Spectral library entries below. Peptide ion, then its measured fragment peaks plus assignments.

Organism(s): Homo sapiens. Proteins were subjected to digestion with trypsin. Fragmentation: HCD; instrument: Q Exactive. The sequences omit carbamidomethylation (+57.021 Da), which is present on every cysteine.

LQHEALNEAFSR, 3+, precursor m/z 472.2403
(102.055,295) imm E
(110.071,222) imm H
(112.075,249)
(120.080,700) imm F
(129.102,190)
(130.086,112)
(131.117,106)
(136.075,99)
(147.112,137)
(175.106,311)
(175.118,307) y1
(178.070,91)
(245.123,185) y2-NH3
(262.149,474) y2
(264.142,161)
(267.107,161) int HE
(274.174,225)
(320.132,100) int HEA-H2O
(332.689,119)
(338.142,121) int HEA
(379.206,152) b3
(409.217,999) y3
(425.213,126)
(449.174,107)
(451.223,92)
(480.254,735) y4
(508.248,149) b4
(524.280,271)
(579.285,444) b5
(591.287,107) y5-H2O
(609.294,328) y5
(635.318,105)
(640.411,147)
(652.335,274)
(668.407,213)
(692.365,200) b6
(706.311,90) y6-NH3
(723.335,237) y6
(767.469,118)
(806.421,96) b7
Match probability: 0.99

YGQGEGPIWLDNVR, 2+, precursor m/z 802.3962
(116.015,88)
(117.546,74)
(120.080,264)
(126.657,79)
(129.101,295)
(136.075,617) imm Y
(136.464,85)
(150.553,76)
(159.091,110) imm W
(172.107,101)
(175.118,115) y1
(178.051,122)
(186.087,148) int GQ
(210.025,257)
(238.117,117)
(274.182,153) y2
(314.166,122)
(388.227,452) y3
(434.124,143)
(503.253,192) y4
(534.143,277)
(581.868,140)
(619.280,135)
(630.813,153)
(713.291,192)
(793.397,280)
(809.449,479)
(846.422,266)
(1012.551,831) y8
(1069.570,999) y9
(1255.635,254) y11
Match probability: 0.99

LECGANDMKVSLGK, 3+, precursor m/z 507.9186
(127.049,101)
(129.065,195) int GA
(129.101,598) y1-H2O
(130.085,262) y1-NH3
(133.042,254) imm C(cam)
(136.075,999)
(147.112,376) y1
(186.123,133) y2-H2O
(204.133,528) y2
(210.024,193)
(215.138,920) a2
(218.058,211) int CG
(231.075,234)
(237.122,185)
(243.132,324) b2
(258.143,145) int SLG
(265.116,132)
(276.153,116)
(289.094,215) int CGA
(293.111,108)
(317.217,135) y3
(329.089,135)
(404.247,387) y4
(476.225,196)
(496.261,92) y9²⁺
(503.314,279) y5
(531.779,91) y10²⁺
(560.291,245) y11²⁺
(591.331,191)
(592.334,220)
(631.406,180) y6
(631.796,95) y12-NH3²⁺
(640.305,296) y12²⁺
(703.366,131)
(720.373,195)
(721.375,271)
(762.449,148) y7
(877.475,133) y8
(991.519,150) y9
(1119.573,116) y11
Match probability: 0.99

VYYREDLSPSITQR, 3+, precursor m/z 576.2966
(136.075,288) imm Y
(157.096,86) int SP-CO
(175.118,118) y1
(185.091,111) int SP
(235.143,243) a2
(263.138,69) b2
(286.150,43) y2-NH3
(303.176,43) y2
(351.199,421) y6²⁺
(387.197,60) y3-NH3
(404.223,264) y3
(413.689,43) b6²⁺
(456.232,98)
(517.307,270) y4
(564.238,140) int YRED
(586.329,45) y5-H2O
(604.339,692) y5
(614.323,57)
(683.381,92) y6-H2O
(684.372,67)
(701.391,999) y6
(723.867,57) y12-H2O²⁺
(727.301,99)
(728.295,45)
(732.872,287) y12²⁺
(746.340,50)
(764.353,98)
(788.422,116) y7
(805.399,49) y13-H2O²⁺
(814.405,182) y13²⁺
(826.369,609) b6
(840.384,62)
(901.511,44) y8
(909.404,56)
(927.416,74)
(939.453,257) b7
(996.476,44)
(998.491,169) a8
(1008.474,155) b8-H2O
(1026.485,295) b8
Match probability: 0.99

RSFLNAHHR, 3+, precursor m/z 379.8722
(84.045,68)
(84.081,431)
(86.097,712) imm L/I
(87.056,131) imm N
(102.055,61)
(104.054,113)
(110.072,999) imm H
(112.087,87) imm R-NH3
(120.081,141) imm F
(122.082,98)
(129.103,332)
(130.087,101)
(143.118,109)
(147.113,160)
(160.043,81)
(166.061,64)
(169.133,86)
(175.119,413) y1
(209.140,77)
(225.122,78) y3²⁺
(244.140,61) b2
(269.107,67)
(312.178,269) y2
(319.199,74)
(329.149,96)
(363.215,105) a3
(374.197,71)
(387.199,160)
(388.567,99)
(391.210,268) b3
(446.707,140)
(449.238,145) y3
(504.297,149) b4
(520.230,106)
(587.367,96)
(618.340,144) b5
(619.331,60)
(634.316,67) y5
(661.379,116)
(770.368,69)
Match probability: 0.99